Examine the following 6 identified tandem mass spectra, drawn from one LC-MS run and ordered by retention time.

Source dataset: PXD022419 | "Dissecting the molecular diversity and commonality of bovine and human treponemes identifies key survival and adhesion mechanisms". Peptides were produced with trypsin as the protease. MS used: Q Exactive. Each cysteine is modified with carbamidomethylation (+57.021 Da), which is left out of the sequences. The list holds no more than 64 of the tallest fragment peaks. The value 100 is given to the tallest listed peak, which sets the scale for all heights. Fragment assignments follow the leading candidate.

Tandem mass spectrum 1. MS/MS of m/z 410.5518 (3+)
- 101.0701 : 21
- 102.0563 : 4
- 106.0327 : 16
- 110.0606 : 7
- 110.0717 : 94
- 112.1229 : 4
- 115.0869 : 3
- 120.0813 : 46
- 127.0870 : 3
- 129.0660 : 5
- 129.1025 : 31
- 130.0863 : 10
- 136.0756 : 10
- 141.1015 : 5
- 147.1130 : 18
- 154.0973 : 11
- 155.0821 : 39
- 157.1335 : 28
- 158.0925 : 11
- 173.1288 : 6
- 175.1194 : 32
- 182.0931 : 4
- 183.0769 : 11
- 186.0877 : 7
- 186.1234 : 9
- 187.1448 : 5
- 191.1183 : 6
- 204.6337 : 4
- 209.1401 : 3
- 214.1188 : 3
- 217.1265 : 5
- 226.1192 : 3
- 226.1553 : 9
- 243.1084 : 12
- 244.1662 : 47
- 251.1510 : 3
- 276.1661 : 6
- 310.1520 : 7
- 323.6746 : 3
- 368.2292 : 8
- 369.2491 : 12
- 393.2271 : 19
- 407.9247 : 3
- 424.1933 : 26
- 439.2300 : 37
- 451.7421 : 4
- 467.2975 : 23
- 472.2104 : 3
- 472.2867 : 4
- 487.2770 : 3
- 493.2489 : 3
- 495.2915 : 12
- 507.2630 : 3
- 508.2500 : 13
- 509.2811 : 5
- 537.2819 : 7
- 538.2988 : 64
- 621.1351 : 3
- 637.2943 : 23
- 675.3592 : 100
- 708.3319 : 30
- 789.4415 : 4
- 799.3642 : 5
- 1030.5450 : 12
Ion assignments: {"175.1194": "y1", "276.1661": "y2", "439.2300": "y3", "538.2988": "y4", "675.3592": "y5", "451.7421": "y7^2+", "1030.5450": "y9", "158.0925": "y1-NH3", "507.2630": "y9-NH3^2+", "182.0931": "b2-H2O", "183.0769": "b2-NH3", "310.1520": "b4-H2O", "424.1933": "b5-H2O", "537.2819": "b6-H2O", "101.0701": "a1", "129.0660": "internal AG", "186.0877": "internal AN", "243.1084": "internal GAN", "251.1510": "internal LH", "110.0717": "imm(H)", "136.0756": "imm(Y)"}
Sequence: QAGANLHVYTR (prob. 0.99)
Likely interfering peptide: LAEDFAR (2+), giving y3 393.2271, y4 508.2500, y5 637.2943, y6 708.3319

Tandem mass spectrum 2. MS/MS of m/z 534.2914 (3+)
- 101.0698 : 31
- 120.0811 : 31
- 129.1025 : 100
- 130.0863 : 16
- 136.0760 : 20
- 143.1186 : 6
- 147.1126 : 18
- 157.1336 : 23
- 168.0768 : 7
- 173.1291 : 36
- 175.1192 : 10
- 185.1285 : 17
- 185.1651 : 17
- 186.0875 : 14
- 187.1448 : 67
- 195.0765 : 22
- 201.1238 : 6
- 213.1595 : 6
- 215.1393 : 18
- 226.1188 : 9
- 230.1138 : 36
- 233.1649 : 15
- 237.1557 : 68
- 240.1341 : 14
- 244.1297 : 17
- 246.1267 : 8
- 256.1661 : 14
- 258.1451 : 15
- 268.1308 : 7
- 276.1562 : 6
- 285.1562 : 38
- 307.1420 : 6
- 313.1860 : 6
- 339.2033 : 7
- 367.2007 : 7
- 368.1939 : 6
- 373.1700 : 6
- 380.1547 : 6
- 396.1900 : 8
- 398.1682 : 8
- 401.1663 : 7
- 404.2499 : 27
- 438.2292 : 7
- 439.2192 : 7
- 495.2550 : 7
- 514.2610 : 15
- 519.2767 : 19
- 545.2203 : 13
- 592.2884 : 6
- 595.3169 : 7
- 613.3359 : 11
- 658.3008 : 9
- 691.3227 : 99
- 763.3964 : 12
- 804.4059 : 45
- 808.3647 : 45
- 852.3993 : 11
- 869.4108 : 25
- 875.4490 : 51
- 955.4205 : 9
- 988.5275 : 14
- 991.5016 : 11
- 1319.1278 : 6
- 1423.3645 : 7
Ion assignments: {"147.1126": "y1", "276.1562": "y2", "404.2499": "y3", "519.2767": "y4", "691.3227": "y6", "804.4059": "y7", "875.4490": "y8", "438.2292": "y8^2+", "988.5275": "y9", "230.1138": "b2", "514.2610": "b5", "613.3359": "b6", "129.1025": "y1-H2O", "130.0863": "y1-NH3", "258.1451": "y2-H2O", "398.1682": "b4-NH3", "595.3169": "b6-H2O", "256.1661": "internal GVV", "285.1562": "internal QGV", "373.1700": "internal DKE", "401.1663": "internal IGDD", "101.0698": "imm(Q)"}
Sequence: TQQGVVIAIGDDKEK (prob. 0.99)

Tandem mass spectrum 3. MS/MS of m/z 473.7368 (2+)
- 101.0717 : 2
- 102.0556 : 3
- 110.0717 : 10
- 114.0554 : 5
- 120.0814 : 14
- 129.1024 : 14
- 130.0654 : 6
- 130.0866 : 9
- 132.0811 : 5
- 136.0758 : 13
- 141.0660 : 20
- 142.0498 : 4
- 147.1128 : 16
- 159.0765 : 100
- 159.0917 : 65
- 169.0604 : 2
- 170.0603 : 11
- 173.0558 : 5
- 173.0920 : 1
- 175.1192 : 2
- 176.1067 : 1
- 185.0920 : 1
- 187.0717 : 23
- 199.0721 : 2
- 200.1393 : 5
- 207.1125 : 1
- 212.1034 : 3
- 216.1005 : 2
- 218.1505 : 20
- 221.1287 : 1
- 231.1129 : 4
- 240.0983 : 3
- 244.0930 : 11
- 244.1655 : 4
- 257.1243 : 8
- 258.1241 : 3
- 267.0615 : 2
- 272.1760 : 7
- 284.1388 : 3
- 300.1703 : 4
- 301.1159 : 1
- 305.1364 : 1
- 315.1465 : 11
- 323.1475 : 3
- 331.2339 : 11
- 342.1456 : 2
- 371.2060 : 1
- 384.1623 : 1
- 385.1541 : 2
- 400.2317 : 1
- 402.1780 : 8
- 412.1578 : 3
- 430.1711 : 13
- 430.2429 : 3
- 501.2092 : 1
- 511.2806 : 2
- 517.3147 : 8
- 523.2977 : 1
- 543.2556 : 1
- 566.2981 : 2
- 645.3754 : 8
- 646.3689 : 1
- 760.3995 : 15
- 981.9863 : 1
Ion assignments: {"147.1128": "y1", "218.1505": "y2", "331.2339": "y3", "517.3147": "y4", "645.3754": "y6", "760.3995": "y7", "187.0717": "b2", "129.1024": "y1-H2O", "130.0866": "y1-NH3", "200.1393": "y2-H2O", "169.0604": "b2-H2O", "159.0765": "a2", "173.0558": "internal DG", "244.0930": "internal ADG", "258.1241": "internal AW", "272.1760": "internal WI-CO", "300.1703": "internal WI", "315.1465": "internal GAW", "371.2060": "internal AWI", "430.1711": "internal DGAW", "159.0917": "imm(W)"}
Sequence: DADGAWIAK (prob. 0.99)

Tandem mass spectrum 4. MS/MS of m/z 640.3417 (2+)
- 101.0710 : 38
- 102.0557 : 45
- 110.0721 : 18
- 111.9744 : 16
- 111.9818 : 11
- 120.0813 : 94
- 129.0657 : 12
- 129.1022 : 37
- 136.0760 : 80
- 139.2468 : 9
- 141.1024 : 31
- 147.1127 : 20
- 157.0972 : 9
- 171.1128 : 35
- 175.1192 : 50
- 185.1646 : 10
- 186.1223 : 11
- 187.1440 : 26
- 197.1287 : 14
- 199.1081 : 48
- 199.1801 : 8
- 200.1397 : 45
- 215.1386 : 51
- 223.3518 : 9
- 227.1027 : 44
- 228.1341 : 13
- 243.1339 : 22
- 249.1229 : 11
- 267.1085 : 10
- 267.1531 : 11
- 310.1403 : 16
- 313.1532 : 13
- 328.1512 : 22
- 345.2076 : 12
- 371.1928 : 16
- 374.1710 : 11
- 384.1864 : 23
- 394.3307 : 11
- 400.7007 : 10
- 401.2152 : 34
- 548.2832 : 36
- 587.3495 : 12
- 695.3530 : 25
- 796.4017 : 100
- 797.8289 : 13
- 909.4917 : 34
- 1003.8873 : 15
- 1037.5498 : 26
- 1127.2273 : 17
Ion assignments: {"175.1192": "y1", "401.2152": "y3", "548.2832": "y4", "695.3530": "y5", "796.4017": "y6", "909.4917": "y7", "1037.5498": "y8", "243.1339": "b2", "371.1928": "b3", "384.1864": "y3-NH3", "215.1386": "a2", "374.1710": "internal FPE", "101.0710": "imm(Q)", "102.0557": "imm(E)", "120.0813": "imm(F)"}
Sequence: IEQLTFFPER (prob. 0.99)

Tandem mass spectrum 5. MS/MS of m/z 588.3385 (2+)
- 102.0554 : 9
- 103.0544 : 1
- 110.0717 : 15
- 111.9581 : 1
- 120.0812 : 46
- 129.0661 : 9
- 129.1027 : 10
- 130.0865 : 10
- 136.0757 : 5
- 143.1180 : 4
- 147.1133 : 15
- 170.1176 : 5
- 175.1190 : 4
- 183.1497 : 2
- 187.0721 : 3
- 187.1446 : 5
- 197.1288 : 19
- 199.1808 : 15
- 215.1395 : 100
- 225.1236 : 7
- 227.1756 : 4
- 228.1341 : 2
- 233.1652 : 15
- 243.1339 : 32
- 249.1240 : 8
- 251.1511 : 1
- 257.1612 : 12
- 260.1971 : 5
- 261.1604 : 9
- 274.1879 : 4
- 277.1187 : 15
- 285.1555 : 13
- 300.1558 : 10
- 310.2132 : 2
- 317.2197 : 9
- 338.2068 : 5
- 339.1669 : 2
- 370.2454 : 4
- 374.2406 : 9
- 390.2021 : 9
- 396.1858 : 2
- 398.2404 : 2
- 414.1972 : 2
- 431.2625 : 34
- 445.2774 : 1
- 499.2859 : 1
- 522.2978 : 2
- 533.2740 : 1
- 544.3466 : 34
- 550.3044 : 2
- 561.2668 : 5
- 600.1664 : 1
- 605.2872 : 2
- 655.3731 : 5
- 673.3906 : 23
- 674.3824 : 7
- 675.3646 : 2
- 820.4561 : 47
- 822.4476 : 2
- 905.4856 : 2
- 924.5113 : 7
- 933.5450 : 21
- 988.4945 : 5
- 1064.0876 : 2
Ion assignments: {"147.1133": "y1", "260.1971": "y2", "317.2197": "y3", "374.2406": "y4", "431.2625": "y5", "544.3466": "y6", "673.3906": "y7", "820.4561": "y8", "933.5450": "y9", "243.1339": "b2", "129.1027": "y1-H2O", "130.0865": "y1-NH3", "655.3731": "y7-H2O", "225.1236": "b2-H2O", "338.2068": "b3-H2O", "102.0554": "a1", "215.1395": "a2", "199.1808": "internal II-CO", "227.1756": "internal II", "228.1341": "internal IGG", "233.1652": "internal IF-CO", "249.1240": "internal FE-CO", "261.1604": "internal IF", "277.1187": "internal FE", "285.1555": "internal IGGG", "300.1558": "internal EIG", "390.2021": "internal IFE", "120.0812": "imm(F)"}
Sequence: EIIFEIGGGIK (prob. 0.99)

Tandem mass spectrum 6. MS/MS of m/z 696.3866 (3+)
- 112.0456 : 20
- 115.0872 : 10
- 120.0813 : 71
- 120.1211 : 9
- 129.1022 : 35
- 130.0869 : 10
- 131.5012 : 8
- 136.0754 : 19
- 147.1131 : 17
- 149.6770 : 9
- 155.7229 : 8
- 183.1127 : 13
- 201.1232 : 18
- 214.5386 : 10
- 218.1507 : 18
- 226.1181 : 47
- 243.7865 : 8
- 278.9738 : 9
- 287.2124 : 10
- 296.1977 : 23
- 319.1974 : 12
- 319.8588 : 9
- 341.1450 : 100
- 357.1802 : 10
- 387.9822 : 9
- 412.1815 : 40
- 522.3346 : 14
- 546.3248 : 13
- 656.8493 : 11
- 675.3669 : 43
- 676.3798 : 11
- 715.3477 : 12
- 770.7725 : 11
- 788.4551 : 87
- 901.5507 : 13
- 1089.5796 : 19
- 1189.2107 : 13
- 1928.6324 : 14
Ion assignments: {"147.1131": "y1", "218.1507": "y2", "319.1974": "y3", "546.3248": "y5", "675.3669": "y6", "788.4551": "y7", "201.1232": "b2", "129.1022": "y1-H2O", "130.0869": "y1-NH3", "183.1127": "b2-H2O", "296.1977": "b3-H2O", "226.1181": "internal PQ", "341.1450": "internal PQD", "412.1815": "internal PQDA", "120.0813": "imm(F)"}
Sequence: LSLFSNIPQDAIIENLTAK (prob. 0.99)